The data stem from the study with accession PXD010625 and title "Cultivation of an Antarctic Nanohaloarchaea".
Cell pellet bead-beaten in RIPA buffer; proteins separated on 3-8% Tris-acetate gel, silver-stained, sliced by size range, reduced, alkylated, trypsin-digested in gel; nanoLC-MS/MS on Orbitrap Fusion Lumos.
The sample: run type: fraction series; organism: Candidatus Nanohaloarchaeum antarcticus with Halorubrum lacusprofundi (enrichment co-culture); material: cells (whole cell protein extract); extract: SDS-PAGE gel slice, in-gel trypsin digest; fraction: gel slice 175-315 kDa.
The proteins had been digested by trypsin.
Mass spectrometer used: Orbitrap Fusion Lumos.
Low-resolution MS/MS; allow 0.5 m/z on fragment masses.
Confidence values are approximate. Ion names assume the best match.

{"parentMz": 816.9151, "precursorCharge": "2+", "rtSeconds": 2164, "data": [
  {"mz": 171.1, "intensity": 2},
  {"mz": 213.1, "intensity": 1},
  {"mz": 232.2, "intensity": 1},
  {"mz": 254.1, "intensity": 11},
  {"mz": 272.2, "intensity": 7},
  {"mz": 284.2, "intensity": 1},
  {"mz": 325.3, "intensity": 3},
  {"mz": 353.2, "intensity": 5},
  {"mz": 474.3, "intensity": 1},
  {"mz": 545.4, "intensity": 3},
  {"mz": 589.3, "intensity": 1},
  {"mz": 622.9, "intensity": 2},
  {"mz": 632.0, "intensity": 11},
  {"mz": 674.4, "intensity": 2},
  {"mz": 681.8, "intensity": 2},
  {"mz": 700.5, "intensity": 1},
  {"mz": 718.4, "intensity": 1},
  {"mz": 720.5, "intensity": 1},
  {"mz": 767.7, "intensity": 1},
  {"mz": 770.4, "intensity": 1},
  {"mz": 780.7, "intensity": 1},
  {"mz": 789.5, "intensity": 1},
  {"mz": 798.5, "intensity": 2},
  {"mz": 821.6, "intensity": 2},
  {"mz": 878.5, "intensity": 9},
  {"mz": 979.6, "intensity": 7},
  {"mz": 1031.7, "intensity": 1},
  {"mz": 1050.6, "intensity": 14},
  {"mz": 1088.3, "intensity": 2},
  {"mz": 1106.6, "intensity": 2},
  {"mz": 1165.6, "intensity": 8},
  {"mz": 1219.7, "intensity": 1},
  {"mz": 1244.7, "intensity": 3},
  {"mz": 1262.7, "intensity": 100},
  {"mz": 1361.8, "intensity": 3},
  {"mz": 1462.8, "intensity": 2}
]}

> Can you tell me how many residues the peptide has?
Residue count: 16.

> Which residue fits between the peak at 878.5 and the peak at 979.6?
Observed 101.1, residue mass 101.0, matched to threonine (T).

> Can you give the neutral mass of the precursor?
1631.816 Da, found by subtracting 1.00728 from the m/z and multiplying the difference by 2.

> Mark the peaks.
{"y2": 232.2, "b3-18": 254.1, "b3": 272.2, "b4-18": 353.2, "y4": 474.3, "y5": 545.4, "y12-18(2+)": 622.9, "y12(2+)": 632.0, "y6": 674.4, "y13(2+)": 681.8, "y7": 821.6, "y8": 878.5, "y9": 979.6, "y10": 1050.6, "y11": 1165.6, "y12": 1262.7, "y13": 1361.8}

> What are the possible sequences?
GLTVPDATGFEALEGR 0.99

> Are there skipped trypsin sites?
There are none.

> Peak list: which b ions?
b3.